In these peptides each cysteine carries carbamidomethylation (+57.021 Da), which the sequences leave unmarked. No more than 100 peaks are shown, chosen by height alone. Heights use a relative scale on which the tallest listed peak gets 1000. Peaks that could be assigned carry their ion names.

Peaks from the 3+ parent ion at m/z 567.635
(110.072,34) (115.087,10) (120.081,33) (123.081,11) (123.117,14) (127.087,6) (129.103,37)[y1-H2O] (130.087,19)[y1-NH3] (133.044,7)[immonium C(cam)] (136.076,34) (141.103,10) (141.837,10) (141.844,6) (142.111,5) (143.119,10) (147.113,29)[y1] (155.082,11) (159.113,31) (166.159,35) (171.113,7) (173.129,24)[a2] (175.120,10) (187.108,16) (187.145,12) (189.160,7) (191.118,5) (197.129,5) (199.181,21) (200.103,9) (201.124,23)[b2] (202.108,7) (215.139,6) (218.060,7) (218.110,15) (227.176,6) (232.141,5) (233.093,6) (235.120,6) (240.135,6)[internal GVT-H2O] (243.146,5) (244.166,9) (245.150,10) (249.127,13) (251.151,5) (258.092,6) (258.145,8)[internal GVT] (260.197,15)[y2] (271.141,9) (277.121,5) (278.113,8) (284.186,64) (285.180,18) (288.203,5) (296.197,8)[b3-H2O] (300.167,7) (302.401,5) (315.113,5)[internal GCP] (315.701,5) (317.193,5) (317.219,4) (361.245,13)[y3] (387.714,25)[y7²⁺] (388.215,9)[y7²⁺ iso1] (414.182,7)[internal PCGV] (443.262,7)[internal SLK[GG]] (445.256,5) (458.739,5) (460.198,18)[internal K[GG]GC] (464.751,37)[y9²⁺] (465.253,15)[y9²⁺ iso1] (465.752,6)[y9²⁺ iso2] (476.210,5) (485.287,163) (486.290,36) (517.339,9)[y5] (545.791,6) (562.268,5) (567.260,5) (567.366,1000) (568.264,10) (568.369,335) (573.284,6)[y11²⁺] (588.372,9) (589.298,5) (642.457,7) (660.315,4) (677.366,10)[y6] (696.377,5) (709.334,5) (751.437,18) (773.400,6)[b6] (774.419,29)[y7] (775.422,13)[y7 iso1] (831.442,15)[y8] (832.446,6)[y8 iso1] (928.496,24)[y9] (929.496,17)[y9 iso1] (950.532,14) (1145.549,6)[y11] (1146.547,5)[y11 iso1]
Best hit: LSLK[GG]GCPGPCGVTLK - 99%
Molecular formula: C72H125N21O22S2
Explained intensity: 17%
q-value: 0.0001
Precursor neutral mass: 1699.883 Da
Stretches of unproven order: L1-S2, L3-K4, G5-C6, G11-V12

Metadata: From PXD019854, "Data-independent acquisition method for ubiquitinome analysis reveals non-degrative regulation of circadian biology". This sample is of Homo sapiens origin. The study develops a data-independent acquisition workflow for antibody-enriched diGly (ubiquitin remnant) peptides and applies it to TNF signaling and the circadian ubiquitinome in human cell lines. Conditions of this sample: strain: U2OS; material: cells; treatment: MG132 (proteasome inhibitor); dose: 10 µM; time: 4 h; medium: DMEM with 10% fetal bovine serum; extract: diGly (K-ε-GG) antibody enrichment; fraction: pool P1. Proteins were proteolysed with trypsin. The fragmentation method was HCD, and the measurements were made on Q Exactive.